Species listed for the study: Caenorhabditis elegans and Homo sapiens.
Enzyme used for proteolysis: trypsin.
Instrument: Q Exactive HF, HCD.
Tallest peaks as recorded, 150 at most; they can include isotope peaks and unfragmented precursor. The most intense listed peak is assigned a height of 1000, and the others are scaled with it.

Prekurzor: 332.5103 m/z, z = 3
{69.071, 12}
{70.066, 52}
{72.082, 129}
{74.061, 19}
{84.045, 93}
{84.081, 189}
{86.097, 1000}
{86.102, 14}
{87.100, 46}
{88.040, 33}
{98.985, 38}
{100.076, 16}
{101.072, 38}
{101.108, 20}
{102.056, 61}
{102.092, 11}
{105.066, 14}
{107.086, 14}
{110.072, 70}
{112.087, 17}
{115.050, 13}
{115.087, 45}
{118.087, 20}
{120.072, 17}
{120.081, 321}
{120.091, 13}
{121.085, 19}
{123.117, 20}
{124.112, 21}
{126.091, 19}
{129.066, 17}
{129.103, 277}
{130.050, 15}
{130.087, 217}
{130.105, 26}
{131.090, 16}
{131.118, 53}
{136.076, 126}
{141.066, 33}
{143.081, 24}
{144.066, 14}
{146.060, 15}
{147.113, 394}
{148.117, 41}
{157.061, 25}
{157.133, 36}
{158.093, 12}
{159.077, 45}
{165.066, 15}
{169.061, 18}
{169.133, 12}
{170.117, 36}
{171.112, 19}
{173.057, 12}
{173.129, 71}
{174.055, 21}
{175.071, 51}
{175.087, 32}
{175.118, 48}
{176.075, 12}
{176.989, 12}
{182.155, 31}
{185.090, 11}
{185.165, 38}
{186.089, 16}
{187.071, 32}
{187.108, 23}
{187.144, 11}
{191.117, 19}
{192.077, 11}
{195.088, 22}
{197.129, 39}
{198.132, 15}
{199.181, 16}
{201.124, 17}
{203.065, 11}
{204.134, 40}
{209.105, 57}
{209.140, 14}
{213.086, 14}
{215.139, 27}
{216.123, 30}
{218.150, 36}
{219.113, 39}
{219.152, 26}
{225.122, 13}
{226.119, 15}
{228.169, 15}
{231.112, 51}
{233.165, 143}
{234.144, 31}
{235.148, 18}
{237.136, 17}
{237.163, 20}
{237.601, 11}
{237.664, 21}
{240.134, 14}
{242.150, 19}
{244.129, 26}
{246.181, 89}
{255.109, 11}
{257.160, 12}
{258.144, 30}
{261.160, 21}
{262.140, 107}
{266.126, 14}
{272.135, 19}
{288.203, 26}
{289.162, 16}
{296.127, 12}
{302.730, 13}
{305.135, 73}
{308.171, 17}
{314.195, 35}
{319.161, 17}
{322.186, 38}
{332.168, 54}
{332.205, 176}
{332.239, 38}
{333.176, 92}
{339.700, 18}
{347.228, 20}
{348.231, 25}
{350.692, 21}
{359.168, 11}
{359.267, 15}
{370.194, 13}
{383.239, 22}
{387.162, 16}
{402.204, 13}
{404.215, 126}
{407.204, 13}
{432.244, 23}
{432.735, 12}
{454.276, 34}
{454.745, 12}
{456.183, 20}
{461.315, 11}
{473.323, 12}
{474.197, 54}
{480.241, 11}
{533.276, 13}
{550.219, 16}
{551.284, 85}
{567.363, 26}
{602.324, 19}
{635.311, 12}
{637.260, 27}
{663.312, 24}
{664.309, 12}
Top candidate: SDRDYLVK, probability 90%
Molecular formula: C43H70N12O15; Calculated mass: 994.5084 Da; Bonds covered: 7 of 7; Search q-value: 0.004; Taxon: Caenorhabditis elegans
Peak labels:
| m/z | ion |
|---|---|
| 147.11 | y1 |
| 74.06 | y1^2 |
| 246.18 | y2 |
| 359.27 | y3 |
| 454.75 | y7^2 |
| 203.07 | b2 |
| 359.17 | b3 |
| 474.20 | b4 |
| 237.60 | b4^2 |
| 637.26 | b5 |
| 129.10 | y1-H2O |
| 130.09 | y1-NH3 |
| 456.18 | b4-H2O |
| 175.07 | a2 |
| 387.16 | DRD internal |
| 72.08 | imm V |
| 84.08 | imm K-NH3 |
| 86.10 | imm L/I |
| 88.04 | imm D |
| 101.11 | imm K |
| 112.09 | imm R-NH3 |
| 136.08 | imm Y |
| 87.10 | imm L/I iso1 |
| 130.11 | y1-H2O iso1 |
| 131.09 | y1-NH3 iso1 |
| 148.12 | y1 iso1 |
| 176.08 | a2 iso1 |